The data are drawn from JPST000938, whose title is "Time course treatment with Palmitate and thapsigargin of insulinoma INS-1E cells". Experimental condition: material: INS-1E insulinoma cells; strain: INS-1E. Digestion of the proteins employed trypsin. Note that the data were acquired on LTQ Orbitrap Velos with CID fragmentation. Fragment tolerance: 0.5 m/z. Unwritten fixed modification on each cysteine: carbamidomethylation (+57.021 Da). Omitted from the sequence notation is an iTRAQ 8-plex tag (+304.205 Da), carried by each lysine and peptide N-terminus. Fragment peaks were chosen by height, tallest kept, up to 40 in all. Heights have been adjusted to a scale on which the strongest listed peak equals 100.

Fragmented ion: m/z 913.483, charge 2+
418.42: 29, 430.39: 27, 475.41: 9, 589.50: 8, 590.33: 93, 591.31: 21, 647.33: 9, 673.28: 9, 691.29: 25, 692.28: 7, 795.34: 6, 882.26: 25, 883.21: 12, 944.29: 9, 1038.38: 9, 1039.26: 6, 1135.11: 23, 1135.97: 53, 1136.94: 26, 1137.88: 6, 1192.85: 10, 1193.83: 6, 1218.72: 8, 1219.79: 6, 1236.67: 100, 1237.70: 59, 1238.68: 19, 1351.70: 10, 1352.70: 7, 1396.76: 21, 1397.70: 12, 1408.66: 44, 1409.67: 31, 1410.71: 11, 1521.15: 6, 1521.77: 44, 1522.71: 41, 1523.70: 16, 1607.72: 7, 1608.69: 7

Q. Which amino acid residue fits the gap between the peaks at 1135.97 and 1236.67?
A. Spacing 100.70 -> threonine (T), residue mass 101.05.

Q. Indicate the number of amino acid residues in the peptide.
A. 15 residues in total.

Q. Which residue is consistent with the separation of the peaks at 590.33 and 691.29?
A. gap=100.96; residue=threonine (T); residue mass=101.05

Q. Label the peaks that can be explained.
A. 1236.67 is y12 | 590.33 is b3 | 1237.70 is y12 13C | 1135.97 is y11 | 1408.66 is y14 | 1409.67 is y14 13C | 418.42 is b1 | 430.39 is y4 | 1136.94 is y11 13C | 882.26 is y8 | 691.29 is b4 | 591.31 is b3 13C | 1396.76 is b11 | 1397.70 is b11 13C | 883.21 is y8 13C | 1351.70 is y13 | 673.28 is b4-H2O | 475.41 is b2 | 1038.38 is y10 | 1218.72 is y12-H2O | 1352.70 is y13 13C | 692.28 is b4 13C | 1039.26 is y10 13C | 1219.79 is y12-H2O 13C | 795.34 is y7

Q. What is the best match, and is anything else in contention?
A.
1. LGDTPGVSYSDIAAR 99%